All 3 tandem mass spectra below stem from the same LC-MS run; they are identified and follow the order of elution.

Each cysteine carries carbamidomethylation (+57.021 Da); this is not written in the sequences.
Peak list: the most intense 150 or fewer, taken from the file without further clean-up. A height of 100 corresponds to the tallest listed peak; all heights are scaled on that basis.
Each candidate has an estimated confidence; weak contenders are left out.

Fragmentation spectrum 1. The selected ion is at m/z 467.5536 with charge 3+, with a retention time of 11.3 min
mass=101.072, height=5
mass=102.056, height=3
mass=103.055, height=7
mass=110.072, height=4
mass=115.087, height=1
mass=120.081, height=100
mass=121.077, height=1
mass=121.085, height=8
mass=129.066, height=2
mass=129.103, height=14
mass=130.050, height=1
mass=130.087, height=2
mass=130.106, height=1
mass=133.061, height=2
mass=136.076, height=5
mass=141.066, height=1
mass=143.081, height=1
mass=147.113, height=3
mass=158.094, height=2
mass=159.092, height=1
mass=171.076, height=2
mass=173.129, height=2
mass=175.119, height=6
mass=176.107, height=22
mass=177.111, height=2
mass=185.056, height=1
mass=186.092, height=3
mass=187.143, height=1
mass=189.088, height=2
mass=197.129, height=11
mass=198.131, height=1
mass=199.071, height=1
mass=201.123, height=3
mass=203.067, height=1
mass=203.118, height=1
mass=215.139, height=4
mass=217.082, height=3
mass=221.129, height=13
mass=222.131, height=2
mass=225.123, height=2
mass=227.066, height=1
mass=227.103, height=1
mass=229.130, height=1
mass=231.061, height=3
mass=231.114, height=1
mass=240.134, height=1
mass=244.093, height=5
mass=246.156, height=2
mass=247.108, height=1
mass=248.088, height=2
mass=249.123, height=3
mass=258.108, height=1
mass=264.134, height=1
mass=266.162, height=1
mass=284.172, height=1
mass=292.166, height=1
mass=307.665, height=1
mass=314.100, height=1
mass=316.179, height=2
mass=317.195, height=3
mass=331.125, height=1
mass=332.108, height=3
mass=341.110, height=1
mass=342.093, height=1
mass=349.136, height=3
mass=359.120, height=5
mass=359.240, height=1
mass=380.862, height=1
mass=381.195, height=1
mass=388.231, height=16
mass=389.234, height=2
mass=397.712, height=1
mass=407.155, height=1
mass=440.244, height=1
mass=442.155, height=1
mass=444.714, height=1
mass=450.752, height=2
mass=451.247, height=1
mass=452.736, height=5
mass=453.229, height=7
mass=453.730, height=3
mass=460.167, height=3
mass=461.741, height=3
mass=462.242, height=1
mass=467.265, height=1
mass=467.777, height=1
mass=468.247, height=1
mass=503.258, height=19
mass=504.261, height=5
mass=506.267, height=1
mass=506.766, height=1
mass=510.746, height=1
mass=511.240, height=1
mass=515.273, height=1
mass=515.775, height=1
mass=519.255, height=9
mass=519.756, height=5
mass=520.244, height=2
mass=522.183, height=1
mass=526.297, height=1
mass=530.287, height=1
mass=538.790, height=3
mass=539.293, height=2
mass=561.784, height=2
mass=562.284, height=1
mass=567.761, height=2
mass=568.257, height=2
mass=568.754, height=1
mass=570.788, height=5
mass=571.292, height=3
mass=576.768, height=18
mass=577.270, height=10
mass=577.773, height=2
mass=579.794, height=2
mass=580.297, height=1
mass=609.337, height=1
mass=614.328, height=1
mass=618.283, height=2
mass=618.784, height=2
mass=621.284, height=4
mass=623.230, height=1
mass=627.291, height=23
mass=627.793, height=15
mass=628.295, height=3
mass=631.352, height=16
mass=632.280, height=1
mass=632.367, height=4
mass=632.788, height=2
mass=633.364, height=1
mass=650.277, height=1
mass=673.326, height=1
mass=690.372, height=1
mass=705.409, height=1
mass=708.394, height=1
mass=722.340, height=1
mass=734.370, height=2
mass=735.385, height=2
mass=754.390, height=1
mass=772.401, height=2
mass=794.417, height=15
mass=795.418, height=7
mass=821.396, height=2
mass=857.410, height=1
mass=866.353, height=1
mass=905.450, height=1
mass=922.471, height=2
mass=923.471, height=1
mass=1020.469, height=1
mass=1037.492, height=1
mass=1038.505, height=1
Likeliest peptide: FTDDQYKDAAAR [99%]
Order not shown by the fragments: none
Labelled peaks: 175.119 (y1), 246.156 (y2), 317.195 (y3), 388.231 (y4), 503.258 (y5), 631.352 (y6), 316.179 (y6^2), 794.417 (y7), 397.712 (y7^2), 922.471 (y8), 461.741 (y8^2), 519.255 (y9^2), 576.768 (y10^2), 627.291 (y11^2), 249.123 (b2), 158.094 (y1-17), 229.130 (y2-17), 614.328 (y6-17), 307.665 (y6-17^2), 905.450 (y8-17), 452.736 (y8-18^2), 453.229 (y8-17^2), 1020.469 (y9-17), 510.746 (y9-17^2), 567.761 (y10-18^2), 568.257 (y10-17^2), 618.283 (y11-18^2), 231.114 (b2-18), 221.129 (a2), 115.087 (internal-AA-28), 143.081 (internal-AA), 189.088 (internal-TD-28), 199.071 (internal-TD-18), 203.067 (internal-DD-28), 217.082 (internal-TD), 231.061 (internal-DD), 244.093 (internal-DQ), 258.108 (internal-DAA), 292.166 (internal-YK), 314.100 (internal-TDD-18), 332.108 (internal-TDD), 359.120 (internal-DDQ), 407.155 (internal-DQY), 460.167 (internal-TDDQ), 522.183 (internal-DDQY), 101.072 (imm(Q)), 120.081 (imm(F)), 136.076 (imm(Y)), 121.085 (imm(F) iso1), 222.131 (a2 iso1), 389.234 (y4 iso1), 453.730 (y8-17^2 iso1), 462.242 (y8^2 iso1), 504.261 (y5 iso1), 519.756 (y9^2 iso1), 568.754 (y10-17^2 iso1), 577.270 (y10^2 iso1), 577.773 (y10^2 iso2), 618.784 (y11-18^2 iso1), 627.793 (y11^2 iso1), 628.295 (y11^2 iso2), 795.418 (y7 iso1), 923.471 (y8 iso1)

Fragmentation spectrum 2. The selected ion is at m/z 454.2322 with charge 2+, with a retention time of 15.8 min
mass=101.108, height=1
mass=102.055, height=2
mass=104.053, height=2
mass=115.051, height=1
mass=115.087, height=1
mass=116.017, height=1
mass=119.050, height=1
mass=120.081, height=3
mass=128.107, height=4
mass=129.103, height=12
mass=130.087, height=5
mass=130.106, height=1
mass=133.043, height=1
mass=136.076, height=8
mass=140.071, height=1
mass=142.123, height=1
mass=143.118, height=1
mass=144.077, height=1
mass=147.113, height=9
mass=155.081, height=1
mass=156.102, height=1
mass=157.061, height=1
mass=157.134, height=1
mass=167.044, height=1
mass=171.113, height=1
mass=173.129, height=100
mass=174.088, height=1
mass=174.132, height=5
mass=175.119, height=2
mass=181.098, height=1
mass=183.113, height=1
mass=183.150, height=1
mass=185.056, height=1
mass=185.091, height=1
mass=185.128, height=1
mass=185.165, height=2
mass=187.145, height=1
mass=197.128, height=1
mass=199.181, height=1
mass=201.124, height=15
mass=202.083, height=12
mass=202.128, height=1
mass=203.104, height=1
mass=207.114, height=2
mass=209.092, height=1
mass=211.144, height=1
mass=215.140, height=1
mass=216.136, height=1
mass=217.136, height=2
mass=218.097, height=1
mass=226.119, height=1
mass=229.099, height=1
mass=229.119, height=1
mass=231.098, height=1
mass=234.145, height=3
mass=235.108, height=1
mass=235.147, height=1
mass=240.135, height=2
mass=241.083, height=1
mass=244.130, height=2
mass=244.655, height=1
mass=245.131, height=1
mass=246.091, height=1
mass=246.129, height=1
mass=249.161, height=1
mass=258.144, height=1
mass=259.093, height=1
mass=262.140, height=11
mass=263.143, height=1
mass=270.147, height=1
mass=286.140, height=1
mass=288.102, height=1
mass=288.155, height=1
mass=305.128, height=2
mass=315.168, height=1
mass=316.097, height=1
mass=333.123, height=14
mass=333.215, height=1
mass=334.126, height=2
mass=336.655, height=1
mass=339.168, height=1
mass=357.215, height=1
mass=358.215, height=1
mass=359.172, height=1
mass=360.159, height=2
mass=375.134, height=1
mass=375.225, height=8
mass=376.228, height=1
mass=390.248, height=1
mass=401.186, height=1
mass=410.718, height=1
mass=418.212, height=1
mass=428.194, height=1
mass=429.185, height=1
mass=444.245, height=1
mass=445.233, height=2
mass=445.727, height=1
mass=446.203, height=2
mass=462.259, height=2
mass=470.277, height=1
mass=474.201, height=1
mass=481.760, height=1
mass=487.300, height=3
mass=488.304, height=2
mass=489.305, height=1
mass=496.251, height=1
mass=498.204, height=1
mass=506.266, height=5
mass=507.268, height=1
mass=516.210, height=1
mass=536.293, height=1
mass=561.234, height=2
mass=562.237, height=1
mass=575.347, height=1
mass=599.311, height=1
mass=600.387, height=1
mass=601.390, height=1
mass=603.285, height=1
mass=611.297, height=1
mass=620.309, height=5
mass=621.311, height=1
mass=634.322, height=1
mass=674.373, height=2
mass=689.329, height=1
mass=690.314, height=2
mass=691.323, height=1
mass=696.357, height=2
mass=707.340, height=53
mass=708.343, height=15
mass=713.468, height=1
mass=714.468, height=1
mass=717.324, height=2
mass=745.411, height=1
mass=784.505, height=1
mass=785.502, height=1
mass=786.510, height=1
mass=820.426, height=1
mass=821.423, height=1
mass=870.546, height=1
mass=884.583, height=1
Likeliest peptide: SLSNMLDK [99%]
Order not shown by the fragments: none
Labelled peaks: 147.113 (y1), 262.140 (y2), 375.225 (y3), 506.266 (y4), 620.309 (y5), 707.340 (y6), 820.426 (y7), 410.718 (y7^2), 201.124 (b2), 288.155 (b3), 129.103 (y1-18), 130.087 (y1-17), 244.130 (y2-18), 357.215 (y3-18), 603.285 (y5-17), 689.329 (y6-18), 690.314 (y6-17), 183.113 (b2-18), 270.147 (b3-18), 516.210 (b5-17), 173.129 (a2), 174.088 (internal-SN-28), 202.083 (internal-SN), 217.136 (internal-ML-28), 218.097 (internal-NM-28), 229.119 (internal-LD), 245.131 (internal-ML), 246.091 (internal-NM), 315.168 (internal-LSN), 333.123 (internal-SNM), 360.159 (internal-MLD), 474.201 (internal-NMLD), 101.108 (imm(K)), 104.053 (imm(M)), 130.106 (y1-18 iso1), 174.132 (a2 iso1), 202.128 (b2 iso1), 263.143 (y2 iso1), 334.126 (internal-SNM iso1), 376.228 (y3 iso1), 507.268 (y4 iso1), 621.311 (y5 iso1), 691.323 (y6-17 iso1), 708.343 (y6 iso1), 821.423 (y7 iso1)

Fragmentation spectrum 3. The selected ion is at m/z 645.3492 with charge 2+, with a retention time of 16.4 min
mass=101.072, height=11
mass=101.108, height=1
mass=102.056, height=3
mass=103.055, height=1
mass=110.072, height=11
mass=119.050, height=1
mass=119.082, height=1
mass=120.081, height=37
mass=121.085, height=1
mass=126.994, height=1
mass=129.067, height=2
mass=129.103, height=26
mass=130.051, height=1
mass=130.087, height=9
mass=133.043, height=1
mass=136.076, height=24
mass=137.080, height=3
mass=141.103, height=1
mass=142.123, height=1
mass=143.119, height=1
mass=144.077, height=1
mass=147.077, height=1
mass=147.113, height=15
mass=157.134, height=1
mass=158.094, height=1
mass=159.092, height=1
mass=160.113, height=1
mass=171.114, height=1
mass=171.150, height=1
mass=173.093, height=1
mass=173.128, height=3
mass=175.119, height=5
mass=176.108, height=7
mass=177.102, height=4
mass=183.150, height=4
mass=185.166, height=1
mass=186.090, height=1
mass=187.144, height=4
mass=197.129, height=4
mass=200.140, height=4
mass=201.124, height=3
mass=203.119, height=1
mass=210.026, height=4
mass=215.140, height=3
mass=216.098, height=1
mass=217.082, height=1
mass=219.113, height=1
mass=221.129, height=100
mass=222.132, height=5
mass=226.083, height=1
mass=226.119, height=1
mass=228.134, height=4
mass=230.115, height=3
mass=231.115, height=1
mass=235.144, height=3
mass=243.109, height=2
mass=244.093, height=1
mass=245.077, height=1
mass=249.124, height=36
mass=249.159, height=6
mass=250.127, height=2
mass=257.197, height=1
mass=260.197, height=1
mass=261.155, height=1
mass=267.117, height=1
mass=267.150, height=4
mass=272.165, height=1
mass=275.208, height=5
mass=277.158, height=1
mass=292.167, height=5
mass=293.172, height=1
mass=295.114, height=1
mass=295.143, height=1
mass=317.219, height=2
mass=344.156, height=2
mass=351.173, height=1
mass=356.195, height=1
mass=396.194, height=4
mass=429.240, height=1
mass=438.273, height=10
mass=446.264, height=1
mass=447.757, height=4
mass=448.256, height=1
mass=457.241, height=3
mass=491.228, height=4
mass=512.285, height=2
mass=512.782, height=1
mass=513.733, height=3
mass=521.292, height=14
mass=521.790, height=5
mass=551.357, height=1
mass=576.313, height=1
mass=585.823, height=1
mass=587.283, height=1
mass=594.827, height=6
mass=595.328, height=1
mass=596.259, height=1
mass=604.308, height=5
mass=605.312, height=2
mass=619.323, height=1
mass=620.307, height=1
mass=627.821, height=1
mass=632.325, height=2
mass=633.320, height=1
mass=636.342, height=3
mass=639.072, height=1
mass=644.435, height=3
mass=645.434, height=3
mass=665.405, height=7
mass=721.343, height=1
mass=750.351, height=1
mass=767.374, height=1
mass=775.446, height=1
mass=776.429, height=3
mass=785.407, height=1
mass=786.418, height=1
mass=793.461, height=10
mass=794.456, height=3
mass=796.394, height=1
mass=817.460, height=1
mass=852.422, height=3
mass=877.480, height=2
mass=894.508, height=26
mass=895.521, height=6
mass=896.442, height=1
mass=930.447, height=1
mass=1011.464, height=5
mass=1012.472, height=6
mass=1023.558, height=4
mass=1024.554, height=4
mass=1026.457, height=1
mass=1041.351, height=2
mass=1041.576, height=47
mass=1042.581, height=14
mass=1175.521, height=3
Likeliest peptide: TFFTQNIYKK [99%]
Order not shown by the fragments: none
Labelled peaks: 147.113 (y1), 275.208 (y2), 438.273 (y3), 551.357 (y4), 665.405 (y5), 793.461 (y6), 894.508 (y7), 447.757 (y7^2), 1041.576 (y8), 521.292 (y8^2), 594.827 (y9^2), 249.124 (b2), 396.194 (b3), 852.422 (b7), 129.103 (y1-18), 130.087 (y1-17), 257.197 (y2-18), 776.429 (y6-17), 877.480 (y7-17), 1023.558 (y8-18), 512.285 (y8-18^2), 585.823 (y9-18^2), 231.115 (b2-18), 221.129 (a2), 636.342 (parent-18^2), 200.140 (internal-NI-28), 228.134 (internal-NI), 230.115 (internal-TQ), 243.109 (internal-QN), 249.159 (internal-IY-28), 267.150 (internal-FF-28), 277.158 (internal-IY), 292.167 (internal-YK), 295.143 (internal-FF), 344.156 (internal-TQN), 356.195 (internal-QNI), 457.241 (internal-TQNI), 491.228 (internal-FTQN), 101.072 (imm(Q)), 101.108 (imm(K)), 120.081 (imm(F)), 136.076 (imm(Y)), 121.085 (imm(F) iso1), 137.080 (imm(Y) iso1), 222.132 (a2 iso1), 250.127 (b2 iso1), 293.172 (internal-YK iso1), 448.256 (y7^2 iso1), 512.782 (y8-18^2 iso1), 521.790 (y8^2 iso1), 595.328 (y9^2 iso1), 1024.554 (y8-18 iso1), 1042.581 (y8 iso1)

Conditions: Sample species: Plasmodium falciparum 3D7. Sample conditions: strain: 3D7; material: gametocytes; extract: acid-extracted histones, in-gel digest. Digestion was done with trypsin. What were the spectra measured on? Q Exactive Plus.